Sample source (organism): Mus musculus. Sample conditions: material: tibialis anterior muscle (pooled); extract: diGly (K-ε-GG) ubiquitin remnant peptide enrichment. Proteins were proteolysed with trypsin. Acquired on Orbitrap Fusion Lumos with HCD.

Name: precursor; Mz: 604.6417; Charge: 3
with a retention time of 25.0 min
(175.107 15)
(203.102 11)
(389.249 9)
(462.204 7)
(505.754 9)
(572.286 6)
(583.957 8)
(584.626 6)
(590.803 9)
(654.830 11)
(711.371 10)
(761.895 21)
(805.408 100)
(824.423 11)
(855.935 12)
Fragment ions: 389.249 (y_2), 590.803 (y_8²⁺), 654.830 (y_9²⁺), 711.371 (y_10²⁺), 761.895 (y_11²⁺), 805.408 (y_12²⁺), 855.935 (y_13²⁺), 203.102 (b_2), 175.107 (a_2)
Call: TTSTLQREETFEK[+114.0429]K
How sure: 95%
Mods: a diglycine remnant of ubiquitin on K13; Chemical formula: C76H126N22O29; Calculated mass: 1810.9061 Da; Precursor mass error: -1.6 ppm; Explained intensity: 81%; Bonds covered: 7 of 13; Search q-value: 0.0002; From protein: Myomesin-1 (Myom1, Q62234); Protein positions: 207-220